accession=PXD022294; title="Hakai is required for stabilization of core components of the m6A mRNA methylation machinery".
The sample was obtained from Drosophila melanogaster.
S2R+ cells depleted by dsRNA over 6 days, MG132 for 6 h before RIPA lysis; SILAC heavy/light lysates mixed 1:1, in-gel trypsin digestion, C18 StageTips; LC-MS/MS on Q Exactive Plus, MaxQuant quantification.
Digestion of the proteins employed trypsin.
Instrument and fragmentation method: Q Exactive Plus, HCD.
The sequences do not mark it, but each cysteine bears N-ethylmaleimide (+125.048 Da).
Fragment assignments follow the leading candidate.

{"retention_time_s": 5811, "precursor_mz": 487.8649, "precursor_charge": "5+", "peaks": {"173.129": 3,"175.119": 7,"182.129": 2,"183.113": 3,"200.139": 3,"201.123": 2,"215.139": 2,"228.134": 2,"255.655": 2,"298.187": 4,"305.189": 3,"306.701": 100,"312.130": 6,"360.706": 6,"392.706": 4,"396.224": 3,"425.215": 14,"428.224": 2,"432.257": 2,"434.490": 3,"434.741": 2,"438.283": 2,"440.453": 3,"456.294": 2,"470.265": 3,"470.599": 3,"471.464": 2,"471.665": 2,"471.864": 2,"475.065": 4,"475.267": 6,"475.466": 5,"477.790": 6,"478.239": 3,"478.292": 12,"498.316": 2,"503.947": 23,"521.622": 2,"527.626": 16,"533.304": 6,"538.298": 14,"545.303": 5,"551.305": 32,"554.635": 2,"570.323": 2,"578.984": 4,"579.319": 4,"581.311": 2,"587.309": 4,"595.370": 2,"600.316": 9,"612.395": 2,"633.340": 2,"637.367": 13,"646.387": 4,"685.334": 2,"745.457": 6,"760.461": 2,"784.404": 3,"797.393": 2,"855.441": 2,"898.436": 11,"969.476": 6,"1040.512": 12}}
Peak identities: 173.13 int(SI-28); 175.12 y1; 183.11 int(SI-18); 201.12 int(SI); 298.19 y5-17^2+; 306.70 y5^2+; 312.13 b3; 392.71 b7^2+; 425.22 b4; 428.22 b8^2+; 438.28 int(PALR); 470.27 y12^3+; 470.60 y12^3+ isotope; 475.07 prec-64^5+; 475.27 prec-64^5+ isotope; 475.47 prec-64^5+ 2nd isotope; 498.32 y4-17; 503.95 y13^3+; 527.63 y14^3+; 538.30 b5; 551.31 y15^3+; 595.37 y5-17; 600.32 y16^3+; 612.40 y5; 633.34 y17^3+; 637.37 b6; 784.40 b7; 855.44 b8
Best candidate: SSHLIVM[Oxidation]AATNRPNSIDPALRR
Reliability: firm
Alternative assignments: none
Modified residues: oxidation on M7
Precursor error: +0.7 ppm
Matched intensity: 68%
Bonds covered: 10 of 21
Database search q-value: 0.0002
Likely also present: QVVITLSGR/2 at m/z 486.80, with 228.13 b2; 432.26 y4; 533.30 y5; 646.39 y6; 745.46 y7